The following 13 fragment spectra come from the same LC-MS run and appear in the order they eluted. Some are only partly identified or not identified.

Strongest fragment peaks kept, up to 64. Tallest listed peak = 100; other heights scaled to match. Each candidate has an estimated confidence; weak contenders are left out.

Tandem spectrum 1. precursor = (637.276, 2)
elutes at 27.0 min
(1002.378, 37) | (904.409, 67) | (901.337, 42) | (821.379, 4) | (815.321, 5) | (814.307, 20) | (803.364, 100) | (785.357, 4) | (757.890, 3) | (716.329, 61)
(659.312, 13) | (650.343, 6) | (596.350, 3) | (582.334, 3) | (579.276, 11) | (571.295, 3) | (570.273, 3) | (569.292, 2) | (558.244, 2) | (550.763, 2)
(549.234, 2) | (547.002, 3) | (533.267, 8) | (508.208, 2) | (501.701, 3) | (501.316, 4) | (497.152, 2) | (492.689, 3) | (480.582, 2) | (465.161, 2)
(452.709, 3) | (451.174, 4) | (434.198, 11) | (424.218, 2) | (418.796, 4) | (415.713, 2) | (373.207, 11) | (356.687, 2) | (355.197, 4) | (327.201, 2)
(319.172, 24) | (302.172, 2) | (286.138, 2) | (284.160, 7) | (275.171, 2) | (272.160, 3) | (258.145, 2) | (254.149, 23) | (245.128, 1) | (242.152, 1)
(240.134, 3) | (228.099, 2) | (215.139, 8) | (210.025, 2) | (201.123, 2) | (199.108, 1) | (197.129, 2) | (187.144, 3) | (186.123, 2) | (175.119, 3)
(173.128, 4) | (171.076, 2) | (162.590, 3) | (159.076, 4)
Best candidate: ASLTSGGS[Phospho]VDGSR [0.99]
Calculated mass: 1272.5347 Da | Backbone bonds with an ion: 8 of 12 | Measured neutral mass: 1272.537 Da | Cleavage: one end was not made by the enzyme | Order not shown by the fragments: A1-S2, G6-S8, G11-S12
Assignments: b2 (159.076), int(SL-CO) (173.128), y1 (175.119), int(LT-CO) (187.144), int(LT-H2O) (197.129), int(SL) (201.123), int(LT) (215.139), y2-NH3 (245.128), b3-H2O (254.149), b3 (272.160), int(SLT-H2O) (284.160), int(SLT) (302.172), y3 (319.172), b4-H2O (355.197), b4 (373.207), y4 (434.198), y9^2+ (451.174), y10-H3PO4^2+ (452.709), y10-H2O^2+ (492.689), y10^2+ (501.701), y5 (533.267), y11-H2O^2+ (549.234), y11^2+ (558.244), y7-H3PO4 (659.312), y8-H3PO4 (716.329), y9-H3PO4 (803.364), y8 (814.307), y9 (901.337), y10-H3PO4 (904.409)

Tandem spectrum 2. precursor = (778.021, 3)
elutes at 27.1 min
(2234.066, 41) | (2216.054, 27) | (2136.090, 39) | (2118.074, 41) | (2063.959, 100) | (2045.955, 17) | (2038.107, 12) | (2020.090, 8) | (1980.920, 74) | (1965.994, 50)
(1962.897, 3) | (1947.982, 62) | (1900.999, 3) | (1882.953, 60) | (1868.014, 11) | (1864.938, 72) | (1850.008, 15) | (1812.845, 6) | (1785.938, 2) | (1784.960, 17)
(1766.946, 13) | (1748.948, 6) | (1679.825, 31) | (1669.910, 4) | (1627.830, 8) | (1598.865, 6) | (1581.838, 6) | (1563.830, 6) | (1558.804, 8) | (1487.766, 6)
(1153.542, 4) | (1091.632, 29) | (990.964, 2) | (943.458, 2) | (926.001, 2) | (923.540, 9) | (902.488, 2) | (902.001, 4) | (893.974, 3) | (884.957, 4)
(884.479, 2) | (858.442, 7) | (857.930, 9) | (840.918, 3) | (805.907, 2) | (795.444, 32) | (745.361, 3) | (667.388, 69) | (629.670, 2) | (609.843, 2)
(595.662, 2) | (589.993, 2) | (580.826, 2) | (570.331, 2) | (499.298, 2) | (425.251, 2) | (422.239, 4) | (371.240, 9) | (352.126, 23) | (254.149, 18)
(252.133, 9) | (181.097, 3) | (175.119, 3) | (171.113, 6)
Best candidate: AVT[Phospho]PASS[Phospho]AKTS[Phospho]PAKQPAQPVR [0.60]; AVT[Phospho]PAS[Phospho]SAKTS[Phospho]PAKQPAQPVR [0.20]; AVT[Phospho]PASSAKT[Phospho]S[Phospho]PAKQPAQPVR [0.15]
Localization is not certain.
Measured neutral mass: 2331.041 Da
Assignments under the best match: b2 (171.113), y1 (175.119), b3-H3PO4 (254.149), b3 (352.126), y3 (371.240), b5-H3PO4 (422.239), int(PAKQ) (425.251), y4 (499.298), y5 (570.331), y11-H3PO4^2+ (580.826), y6 (667.388), prec-H3PO4^3+ (745.361), y7 (795.444), y16-H3PO4^2+ (857.930), y8 (923.540), y18^2+ (990.964), y10 (1091.632), y13 (1487.766), y14 (1558.804), y15-H3PO4 (1627.830), y16 (1812.845), y18-H3PO4 (1882.953), y18-H2O (1962.897), y18 (1980.920), y19-H3PO4 (2063.959)

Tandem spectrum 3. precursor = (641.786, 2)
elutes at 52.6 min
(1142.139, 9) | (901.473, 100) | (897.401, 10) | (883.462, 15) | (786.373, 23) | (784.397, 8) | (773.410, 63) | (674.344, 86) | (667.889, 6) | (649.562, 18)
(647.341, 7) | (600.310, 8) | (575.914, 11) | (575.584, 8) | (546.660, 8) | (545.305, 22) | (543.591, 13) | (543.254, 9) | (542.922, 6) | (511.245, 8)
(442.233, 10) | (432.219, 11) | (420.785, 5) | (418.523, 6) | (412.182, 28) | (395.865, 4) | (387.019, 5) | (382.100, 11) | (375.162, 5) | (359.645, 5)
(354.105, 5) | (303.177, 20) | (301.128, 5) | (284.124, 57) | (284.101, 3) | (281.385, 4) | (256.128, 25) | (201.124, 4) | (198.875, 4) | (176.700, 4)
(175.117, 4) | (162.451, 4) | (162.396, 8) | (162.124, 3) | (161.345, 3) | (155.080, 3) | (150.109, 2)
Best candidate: S[Phospho]DVQVEIEQR [0.99]
Calculated mass: 1281.5602 Da | Backbone bonds with an ion: 7 of 9 | Measured neutral mass: 1281.557 Da | Cleavage: one end was not made by the enzyme | Order not shown by the fragments: S1-V3
Assignments: y1 (175.117), b3-H3PO4 (284.124), y2 (303.177), a3 (354.105), b3 (382.100), b4-H3PO4 (412.182), y3 (432.219), y7-H2O^2+ (442.233), b5-H3PO4 (511.245), y4 (545.305), y5 (674.344), y6 (773.410), y7-H2O (883.462), y7 (901.473)

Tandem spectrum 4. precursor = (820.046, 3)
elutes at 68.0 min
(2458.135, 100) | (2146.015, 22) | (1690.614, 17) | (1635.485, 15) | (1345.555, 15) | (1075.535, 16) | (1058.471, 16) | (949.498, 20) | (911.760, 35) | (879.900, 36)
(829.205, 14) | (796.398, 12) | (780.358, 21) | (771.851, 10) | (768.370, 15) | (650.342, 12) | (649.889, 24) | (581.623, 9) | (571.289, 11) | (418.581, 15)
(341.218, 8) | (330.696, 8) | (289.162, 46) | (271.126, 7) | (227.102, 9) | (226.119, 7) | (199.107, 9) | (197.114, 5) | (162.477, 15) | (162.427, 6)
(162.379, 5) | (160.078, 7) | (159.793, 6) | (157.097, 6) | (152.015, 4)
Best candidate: DKVDLEHQC[Carbamidomethyl]GYITMLNHN[Deamidated]NR [0.85]
Calculated mass: 2457.1165 Da | Backbone bonds with an ion: 6 of 19 | Measured neutral mass: 2457.116 Da | Order not shown by the fragments: D1-V3, D4-E6, H7-T13, L15-N16, H17-N18, N19-R20
Assignments: b2-H2O (226.119), b2-NH3 (227.102), y4^2+ (271.126), y2 (289.162), y6 (768.370), b13-NH3^2+ (771.851), b13^2+ (780.358), y14^2+ (879.900), y17^2+ (1058.471)

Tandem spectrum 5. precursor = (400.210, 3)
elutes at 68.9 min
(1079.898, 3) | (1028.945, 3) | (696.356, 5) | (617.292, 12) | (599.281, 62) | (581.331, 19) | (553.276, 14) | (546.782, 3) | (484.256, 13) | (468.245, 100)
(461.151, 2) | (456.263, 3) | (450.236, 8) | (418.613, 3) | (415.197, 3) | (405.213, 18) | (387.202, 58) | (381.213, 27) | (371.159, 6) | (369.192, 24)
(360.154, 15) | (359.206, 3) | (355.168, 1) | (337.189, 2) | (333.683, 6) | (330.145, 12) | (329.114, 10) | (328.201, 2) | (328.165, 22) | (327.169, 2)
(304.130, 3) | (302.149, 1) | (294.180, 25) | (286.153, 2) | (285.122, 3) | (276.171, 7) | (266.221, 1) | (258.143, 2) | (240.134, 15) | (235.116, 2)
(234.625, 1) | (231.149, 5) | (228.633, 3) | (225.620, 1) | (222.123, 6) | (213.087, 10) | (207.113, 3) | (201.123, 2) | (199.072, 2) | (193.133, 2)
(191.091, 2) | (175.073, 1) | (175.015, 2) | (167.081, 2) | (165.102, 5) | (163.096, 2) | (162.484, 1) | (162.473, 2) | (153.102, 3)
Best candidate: EKFPDISSFK as its M+1 isotope [0.99]
Calculated mass: 1196.6077 Da | Backbone bonds with an ion: 7 of 9 | Source protein: MAC-inhibitory protein (cd59a, A0A6P6PQV0) | Measured neutral mass: 1197.608 Da (M+1 peak) | Order not shown by the fragments: E1-K2, F9-K10
Assignments: int(SS) (175.073), int(IS) (201.123), int(PD) (213.087), y4-H2O^2+ (225.620), y4^2+ (234.625), b2-H2O (240.134), b2 (258.143), y2-H2O (276.171), y2 (294.180), int(FPD) (360.154), y3 (381.213), b3-H2O (387.202), b3 (405.213), y4-H2O (450.236), y4 (468.245), b4-H2O (484.256), y5 (581.331), b5-H2O (599.281), b5 (617.292), y6 (696.356)

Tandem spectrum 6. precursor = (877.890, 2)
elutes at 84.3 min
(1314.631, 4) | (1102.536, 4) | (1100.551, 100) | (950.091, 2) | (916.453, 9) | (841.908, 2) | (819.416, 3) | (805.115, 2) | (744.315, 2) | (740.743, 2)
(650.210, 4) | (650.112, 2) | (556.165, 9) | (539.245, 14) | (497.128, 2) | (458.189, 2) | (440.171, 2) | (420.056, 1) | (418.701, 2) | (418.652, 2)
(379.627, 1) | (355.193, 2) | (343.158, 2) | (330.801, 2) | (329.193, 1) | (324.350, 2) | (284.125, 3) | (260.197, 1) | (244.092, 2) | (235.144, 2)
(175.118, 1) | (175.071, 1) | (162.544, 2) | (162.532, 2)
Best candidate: SSS[Phospho]VDVPSPGGMSAVAAR [0.75]; S[Phospho]SSVDVPSPGGMSAVAAR [0.10]
Localization is not certain.
Source protein: Regulating synaptic membrane exocytosis protein 3-like (LOC113119487, A0A6P6RH70) | Measured neutral mass: 1753.765 Da
Assignments under the best match: b2 (175.071), y1 (175.118), b3-H3PO4 (244.092), b4-H3PO4 (343.158), b5-H3PO4 (458.189), b5 (556.165), y9 (819.416), y10 (916.453), y12 (1100.551), y14 (1314.631)

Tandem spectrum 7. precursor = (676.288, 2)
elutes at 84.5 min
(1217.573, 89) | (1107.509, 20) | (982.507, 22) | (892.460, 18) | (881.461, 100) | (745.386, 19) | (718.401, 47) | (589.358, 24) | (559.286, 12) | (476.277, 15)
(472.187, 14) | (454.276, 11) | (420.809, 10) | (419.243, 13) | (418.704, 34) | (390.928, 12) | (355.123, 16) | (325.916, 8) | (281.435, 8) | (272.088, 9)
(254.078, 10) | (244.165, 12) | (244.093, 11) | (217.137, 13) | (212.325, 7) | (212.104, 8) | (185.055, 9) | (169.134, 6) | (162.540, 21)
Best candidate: DS[Phospho]STYELDTIK [0.90]; DSS[Phospho]TYELDTIK [0.10]
Localization is not certain.
Calculated mass: 1350.5592 Da | Backbone bonds with an ion: 5 of 10 | Measured neutral mass: 1350.561 Da | Cleavage: one end was not made by the enzyme | Order not shown by the fragments: D1-S3, D8-K11
Assignments under the best match: b2-H3PO4 (185.055), b3-H3PO4 (272.088), y4 (476.277), y5 (589.358), y6 (718.401), y7 (881.461), y8 (982.507)

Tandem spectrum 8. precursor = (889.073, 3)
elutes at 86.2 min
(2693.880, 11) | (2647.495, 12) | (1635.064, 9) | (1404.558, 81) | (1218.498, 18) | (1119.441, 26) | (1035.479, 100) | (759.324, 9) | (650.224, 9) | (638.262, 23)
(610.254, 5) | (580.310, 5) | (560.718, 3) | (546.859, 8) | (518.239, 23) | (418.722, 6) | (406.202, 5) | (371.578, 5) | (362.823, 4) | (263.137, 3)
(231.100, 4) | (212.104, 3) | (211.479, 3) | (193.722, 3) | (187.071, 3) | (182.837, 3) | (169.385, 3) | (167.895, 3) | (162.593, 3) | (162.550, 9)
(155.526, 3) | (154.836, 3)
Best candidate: DQEHHEDVEVGELLPNEDGTFQK [0.90]
Calculated mass: 2664.1940 Da | Backbone bonds with an ion: 7 of 22 | Measured neutral mass: 2664.197 Da | Cleavage: one end was not made by the enzyme | Order not shown by the fragments: D1-E9, P15-D18, G19-K23
Assignments: int(GE) (187.071), int(PN) (212.104), y9^2+ (518.239), y5 (580.310), b11^2+ (638.262), b13^2+ (759.324), y9 (1035.479), b9 (1119.441), b10 (1218.498), b12 (1404.558)

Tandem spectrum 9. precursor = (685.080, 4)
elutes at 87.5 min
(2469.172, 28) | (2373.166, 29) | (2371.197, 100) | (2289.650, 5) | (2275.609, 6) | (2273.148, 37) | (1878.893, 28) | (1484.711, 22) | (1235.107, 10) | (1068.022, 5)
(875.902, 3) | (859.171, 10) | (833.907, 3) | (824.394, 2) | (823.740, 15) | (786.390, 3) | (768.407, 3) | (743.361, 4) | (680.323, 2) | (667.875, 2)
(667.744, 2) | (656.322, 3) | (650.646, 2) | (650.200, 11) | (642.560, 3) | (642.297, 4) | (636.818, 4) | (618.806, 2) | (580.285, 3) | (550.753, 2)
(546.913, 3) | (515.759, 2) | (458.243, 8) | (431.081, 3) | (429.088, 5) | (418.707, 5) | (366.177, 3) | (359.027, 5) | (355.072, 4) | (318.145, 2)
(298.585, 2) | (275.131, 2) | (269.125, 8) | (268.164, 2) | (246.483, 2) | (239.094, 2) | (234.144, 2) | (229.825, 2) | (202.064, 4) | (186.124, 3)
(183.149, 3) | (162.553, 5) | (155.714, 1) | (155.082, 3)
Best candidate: GGGPPPIGKPDIS[Phospho]PDLEDGRPAWNSK [0.90]
Calculated mass: 2736.2909 Da | Backbone bonds with an ion: 8 of 25 | Measured neutral mass: 2736.291 Da | Cleavage: one end was not made by the enzyme | Order not shown by the fragments: G1-P4, P6-S13, P14-D15, G19-N24, S25-K26
Assignments: int(GP) (155.082), int(GK) (186.124), y2 (234.144), int(PIG) (268.164), b4 (269.125), b5 (366.177), y8^2+ (458.243), y9^2+ (515.759), y10^2+ (580.285), y11^2+ (636.818), y22^3+ (823.740), y15-H3PO4^2+ (833.907), y22^2+ (1235.107), y13 (1484.711), y17-H3PO4 (1878.893), y22-H3PO4 (2371.197), y22 (2469.172)

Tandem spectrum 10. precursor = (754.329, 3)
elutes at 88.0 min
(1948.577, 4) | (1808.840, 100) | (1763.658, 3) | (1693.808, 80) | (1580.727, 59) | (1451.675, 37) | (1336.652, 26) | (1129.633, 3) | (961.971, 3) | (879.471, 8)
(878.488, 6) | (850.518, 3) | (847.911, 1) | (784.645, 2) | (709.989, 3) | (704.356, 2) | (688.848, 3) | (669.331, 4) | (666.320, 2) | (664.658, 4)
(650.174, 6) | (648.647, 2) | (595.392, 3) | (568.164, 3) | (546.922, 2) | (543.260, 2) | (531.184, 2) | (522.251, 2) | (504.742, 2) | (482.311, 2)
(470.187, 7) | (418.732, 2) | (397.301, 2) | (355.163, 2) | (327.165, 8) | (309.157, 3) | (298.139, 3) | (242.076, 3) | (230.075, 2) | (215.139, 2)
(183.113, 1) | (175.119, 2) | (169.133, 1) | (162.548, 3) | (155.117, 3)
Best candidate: DGS[Phospho]LDLEDSQIRGEAGAYER [0.90]
Calculated mass: 2259.9645 Da | Backbone bonds with an ion: 8 of 19 | Source protein: DmX-like protein 2 isoform X1 (LOC113061865, A0A6P6LRJ6) | Measured neutral mass: 2259.965 Da | Cleavage: one end was not made by the enzyme | Order not shown by the fragments: D1-L4, S9-I11, R12-E14, A15-E19
Assignments: y1 (175.119), b3-H3PO4 (242.076), b4-H3PO4 (355.163), b5-H3PO4 (470.187), y9^2+ (504.742), b5 (568.164), y6 (666.320), y12 (1336.652), y13 (1451.675), y14 (1580.727), y15 (1693.808), y16 (1808.840)

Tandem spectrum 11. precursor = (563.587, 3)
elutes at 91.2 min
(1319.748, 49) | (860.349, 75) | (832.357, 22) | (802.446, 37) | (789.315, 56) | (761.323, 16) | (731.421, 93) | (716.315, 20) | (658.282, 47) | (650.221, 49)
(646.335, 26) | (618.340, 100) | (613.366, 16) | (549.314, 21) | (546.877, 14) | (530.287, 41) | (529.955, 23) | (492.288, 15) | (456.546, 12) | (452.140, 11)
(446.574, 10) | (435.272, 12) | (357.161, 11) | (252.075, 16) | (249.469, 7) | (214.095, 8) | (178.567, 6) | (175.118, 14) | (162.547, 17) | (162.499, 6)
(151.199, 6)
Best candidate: DEREQMAIS[Phospho]GGFIR [0.99]
Calculated mass: 1687.7389 Da | Backbone bonds with an ion: 8 of 13 | Measured neutral mass: 1687.739 Da | Cleavage: one end was not made by the enzyme | Order not shown by the fragments: D1-Q5, F12-I13
Assignments: y1 (175.118), y3 (435.272), y4 (492.288), y5 (549.314), y6-H3PO4 (618.340), b5 (658.282), y6 (716.315), y7-H3PO4 (731.421), a6 (761.323), b6 (789.315), y8-H3PO4 (802.446), a7 (832.357), b7 (860.349)

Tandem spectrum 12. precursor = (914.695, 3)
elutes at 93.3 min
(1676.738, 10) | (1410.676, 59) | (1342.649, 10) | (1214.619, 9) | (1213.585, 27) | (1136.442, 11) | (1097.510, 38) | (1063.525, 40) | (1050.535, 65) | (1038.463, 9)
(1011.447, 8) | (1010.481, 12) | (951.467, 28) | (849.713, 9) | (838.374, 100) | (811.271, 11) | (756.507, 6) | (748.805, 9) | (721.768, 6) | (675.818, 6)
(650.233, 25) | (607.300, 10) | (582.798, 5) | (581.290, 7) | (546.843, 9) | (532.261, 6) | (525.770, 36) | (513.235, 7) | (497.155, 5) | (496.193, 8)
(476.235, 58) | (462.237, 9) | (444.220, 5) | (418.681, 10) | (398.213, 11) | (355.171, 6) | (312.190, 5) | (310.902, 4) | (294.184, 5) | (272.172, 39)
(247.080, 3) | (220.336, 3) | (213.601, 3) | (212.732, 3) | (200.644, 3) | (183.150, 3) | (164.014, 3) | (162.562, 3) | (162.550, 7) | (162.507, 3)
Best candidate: ARTDHGAEIVYQS[Phospho]PDIS[Phospho]MDGS[Phospho]PR [0.95]
Calculated mass: 2741.0595 Da | Backbone bonds with an ion: 9 of 22 | Measured neutral mass: 2741.063 Da | Order not shown by the fragments: A1-D4, G6-A7, Q12-D19, G20-S21, P22-R23
Assignments: y2 (272.172), b7^2+ (355.171), y4-H3PO4 (398.213), b4 (444.220), b9^2+ (476.235), y4 (496.193), y5-H3PO4 (513.235), b10^2+ (525.770), b5 (581.290), b11^2+ (607.300), y7-H3PO4 (811.271), b8 (838.374), b9 (951.467), b10 (1050.535), y10-H3PO4 (1136.442), b11 (1213.585), b13-H3PO4 (1410.676)

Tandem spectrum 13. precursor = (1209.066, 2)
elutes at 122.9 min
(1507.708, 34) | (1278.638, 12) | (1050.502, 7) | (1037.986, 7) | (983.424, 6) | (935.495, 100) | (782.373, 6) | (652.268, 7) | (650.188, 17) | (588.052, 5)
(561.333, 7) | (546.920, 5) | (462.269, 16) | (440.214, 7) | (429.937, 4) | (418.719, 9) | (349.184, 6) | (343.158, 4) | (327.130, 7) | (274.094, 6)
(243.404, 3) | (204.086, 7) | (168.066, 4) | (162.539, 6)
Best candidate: DLNPDNLQGGDDLDPNYVLSSR [0.90]
Calculated mass: 2416.1143 Da | Backbone bonds with an ion: 10 of 21 | Measured neutral mass: 2416.117 Da | Cleavage: one end was not made by the enzyme | Order not shown by the fragments: D1-N3, D5-L7, G9-D11, D12-L13, P15-Y17, S20-R22
Assignments: int(NPD) (327.130), b3 (343.158), y3 (349.184), b4 (440.214), y4 (462.269), y5 (561.333), b6-NH3 (652.268), b7 (782.373), y8 (935.495), y19^2+ (1037.986), y9 (1050.502), y11 (1278.638), y14 (1507.708)

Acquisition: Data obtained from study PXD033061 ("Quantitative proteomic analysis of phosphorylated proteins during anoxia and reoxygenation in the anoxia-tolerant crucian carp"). Origin (species): Carassius carassius. The sample: material: brain; extract: phosphopeptides (TiO2 enrichment). Proteins were digested with trypsin. MS used: Q Exactive.